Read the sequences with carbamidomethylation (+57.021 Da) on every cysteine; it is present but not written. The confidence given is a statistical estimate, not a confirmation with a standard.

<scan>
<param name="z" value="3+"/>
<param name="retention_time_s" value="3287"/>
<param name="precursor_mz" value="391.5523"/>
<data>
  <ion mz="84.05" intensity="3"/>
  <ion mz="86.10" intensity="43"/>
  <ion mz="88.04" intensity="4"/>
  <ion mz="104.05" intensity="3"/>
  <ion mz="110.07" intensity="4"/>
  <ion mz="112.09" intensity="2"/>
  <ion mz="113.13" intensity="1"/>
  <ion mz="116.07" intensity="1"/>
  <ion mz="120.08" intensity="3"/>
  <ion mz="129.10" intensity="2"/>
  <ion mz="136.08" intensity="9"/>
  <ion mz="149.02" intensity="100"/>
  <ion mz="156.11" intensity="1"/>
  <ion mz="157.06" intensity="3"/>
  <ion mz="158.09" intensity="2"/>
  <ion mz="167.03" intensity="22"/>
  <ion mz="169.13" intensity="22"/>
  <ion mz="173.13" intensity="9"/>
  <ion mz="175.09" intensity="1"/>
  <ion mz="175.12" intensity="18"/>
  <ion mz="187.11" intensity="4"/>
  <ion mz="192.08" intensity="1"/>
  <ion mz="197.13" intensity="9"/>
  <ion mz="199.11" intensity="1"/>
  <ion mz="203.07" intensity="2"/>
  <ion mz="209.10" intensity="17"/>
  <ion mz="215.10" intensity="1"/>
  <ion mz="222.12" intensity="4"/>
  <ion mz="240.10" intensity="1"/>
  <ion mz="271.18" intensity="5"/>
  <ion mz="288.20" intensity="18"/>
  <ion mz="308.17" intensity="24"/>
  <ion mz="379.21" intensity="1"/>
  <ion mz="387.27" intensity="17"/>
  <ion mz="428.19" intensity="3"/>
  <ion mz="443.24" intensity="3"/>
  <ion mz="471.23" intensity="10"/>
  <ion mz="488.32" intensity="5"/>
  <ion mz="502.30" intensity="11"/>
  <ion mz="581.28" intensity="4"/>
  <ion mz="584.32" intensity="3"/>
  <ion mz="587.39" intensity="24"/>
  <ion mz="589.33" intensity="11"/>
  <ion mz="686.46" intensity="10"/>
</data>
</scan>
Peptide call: AHVYLSDVLR
Chance of being right: 0.99
Formula: C53H85N15O15; Calculated mass: 1171.6350 Da; Precursor error: +0.1 ppm; Share of listed intensity explained: 47%; Bond coverage: 8 of 9; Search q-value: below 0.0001; Taxon: Paracoccus denitrificans; Neutral mass: 1171.635 Da; Residues whose order the peaks leave open: A1-H2
Labelled peaks: 86.10 immonium L/I | 308.17 b3 | 288.20 y2 | 175.12 y1 | 209.10 b2 | 387.27 y3 | 502.30 y4 | 589.33 y5 | 471.23 b4 | 136.08 immonium Y | 271.18 y2-17 | 88.04 immonium D | 110.07 immonium H | 187.11 internal DV-28 | 584.32 b5 | 443.24 a4 | 158.09 y1-17 | 203.07 internal SD | 112.09 immonium R-17 | 215.10 internal DV

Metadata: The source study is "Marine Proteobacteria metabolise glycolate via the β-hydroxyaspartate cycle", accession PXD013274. The biological material was derived from Paracoccus denitrificans PD1222. Conditions of this sample: strain: PD1222; material: cells; time: mid-exponential phase; extract: SDS lysate, tryptic peptides (SP3). Digestion protease: trypsin. Instrument for these spectra: Q Exactive.